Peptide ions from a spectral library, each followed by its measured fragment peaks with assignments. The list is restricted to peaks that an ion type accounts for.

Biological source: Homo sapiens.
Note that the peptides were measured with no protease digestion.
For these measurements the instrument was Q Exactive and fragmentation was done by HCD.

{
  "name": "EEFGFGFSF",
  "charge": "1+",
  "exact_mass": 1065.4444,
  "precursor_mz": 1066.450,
  "moz": [120.081,166.086,231.098,235.108,253.119,259.093,262.119,292.129,334.139,352.166,400.186,406.161,409.187,439.198,445.172,463.182,481.208,582.256,592.240,610.251,639.279,643.286,649.262,667.274,786.346,796.330,808.365,814.340,883.362],
  "intensity": [100,4,5,12,16,15,12,8,8,10,4,8,13,10,28,12,4,9,9,5,5,5,14,8,4,5,5,4,4],
  "ann": ["imm. F","y1","a2","y2-H2O","y2","b2","int GFG","int GFS","int EFG","int FGF","y3","b3","int FGFG","y4-H2O","b4-H2O","b4","int EFGF","a5","b5-H2O","b5","a6","y6-H2O","b6-H2O","b6","a7","b7-H2O","y7","b7","b8-H2O"]
}
Confidence: 99%

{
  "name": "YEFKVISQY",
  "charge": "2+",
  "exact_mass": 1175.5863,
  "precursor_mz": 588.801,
  "moz": [136.075,173.128,182.081,201.123,216.098,265.118,276.171,292.129,293.113,310.140,341.254,375.239,380.145,397.172,440.181,488.323,504.284,568.276,649.331,667.344,720.397,737.419,780.428,849.452,867.460,884.488,995.512,1013.534],
  "intensity": [100,3,30,4,13,39,11,9,39,4,3,5,9,3,5,6,3,5,4,14,3,4,10,4,11,15,4,3],
  "ann": ["imm. Y","int IS-CO","y1","int IS","int SQ","a2","int FK","y2-H2O","b2","y2","int KVI","int FKV","y3-NH3","y3","b3","int FKVI","int EFKV","b4","b5-H2O","b5","y6-NH3","y6","b6","b7-H2O","b7","y7","b8","y8"]
}
Confidence: 99%

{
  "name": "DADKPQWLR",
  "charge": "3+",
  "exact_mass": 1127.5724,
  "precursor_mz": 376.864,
  "moz": [159.076,159.090,175.119,187.071,288.203,341.686,350.200,405.734,414.248,462.755,463.250,471.761,474.282,507.284,585.314,602.341,682.369,699.393],
  "intensity": [69,10,21,14,20,7,29,4,16,4,3,17,24,5,12,10,4,100],
  "ann": ["a2","imm. W","y1","b2","y2","y5-NH3 2+","y5 2+","y6-NH3 2+","y6 2+","y7-H2O 2+","y7-NH3 2+","y7 2+","y3","y8 2+","y4-NH3","y4","y5-NH3","y5"]
}
Confidence: 99%

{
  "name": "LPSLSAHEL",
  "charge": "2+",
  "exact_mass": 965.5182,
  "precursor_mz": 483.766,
  "moz": [102.055,110.071,132.102,157.097,167.082,173.128,183.149,185.092,201.124,209.103,211.144,243.133,261.144,267.108,280.165,296.135,298.176,353.698,398.203,409.221,418.218,425.177,427.224,456.247,469.239,538.262,556.271,593.301,669.356,738.378,756.388,853.440],
  "intensity": [9,14,4,12,4,8,23,19,4,3,16,14,3,4,7,4,8,4,18,3,10,4,100,4,4,6,18,10,22,6,57,26],
  "ann": ["imm. E","imm. H","y1","int PS-CO","int PS-H2O","int SL-CO","a2","int PS","int SL","int AH","b2","y2-H2O","y2","int HE","b3-H2O","int SAH","b3","b7 2+","y3","int LSAH","b8 2+","int SAHE","y8 2+","int PSLSA","y4","y5-H2O","y5","int PSLSAH","y6","y7-H2O","y7","y8"]
}
Confidence: 99%